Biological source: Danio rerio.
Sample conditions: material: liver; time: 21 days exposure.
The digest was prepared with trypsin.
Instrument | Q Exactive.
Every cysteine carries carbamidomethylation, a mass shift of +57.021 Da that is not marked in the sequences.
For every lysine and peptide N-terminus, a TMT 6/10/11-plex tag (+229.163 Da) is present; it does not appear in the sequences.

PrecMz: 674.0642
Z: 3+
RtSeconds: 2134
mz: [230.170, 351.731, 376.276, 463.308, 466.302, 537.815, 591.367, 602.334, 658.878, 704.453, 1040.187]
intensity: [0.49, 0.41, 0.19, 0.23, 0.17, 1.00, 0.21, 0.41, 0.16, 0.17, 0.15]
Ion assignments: y1 at 376.276, y2 at 463.308, y3 at 591.367, y4 at 704.453, b2^2 at 351.731, b6^2 at 537.815, b7^2 at 602.334, b8^2 at 658.878, whole tag at 230.170
Possible peptides: {"KDVSADELLQSK": "confident"}
Modifications: only the fixed ones | Elemental formula: C80[13C]12H157N18[15N]3O28 | Monoisotopic mass: 2019.1821 Da | Explained intensity: 91% | Bonds covered: 7 of 11 | From protein: Epiplakin isoform X1 (eppk1, A0AC58HX54) | Protein's organism: Danio rerio | Observed mass: 2019.171 Da